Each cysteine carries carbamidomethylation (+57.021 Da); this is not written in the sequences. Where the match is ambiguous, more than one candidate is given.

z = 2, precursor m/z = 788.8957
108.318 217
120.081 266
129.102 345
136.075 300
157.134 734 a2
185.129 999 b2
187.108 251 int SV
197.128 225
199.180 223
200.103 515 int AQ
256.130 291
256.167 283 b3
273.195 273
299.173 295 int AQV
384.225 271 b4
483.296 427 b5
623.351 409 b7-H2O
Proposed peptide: AIAQVGTISANSDSSVG, 80%
Measured neutral mass: 1575.777 Da

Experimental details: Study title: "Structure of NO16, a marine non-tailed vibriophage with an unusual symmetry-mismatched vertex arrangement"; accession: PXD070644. Species in the dataset: Vibrio anguillarum and Elsinorevirus NO16. Sample conditions: material: SDS-PAGE gel band (60 kDa) of purified phage preparation; extract: in-gel trypsin digestion. Proteolytic enzyme: trypsin. The mass spectrometer used was Orbitrap Exploris 240, with HCD as the fragmentation method.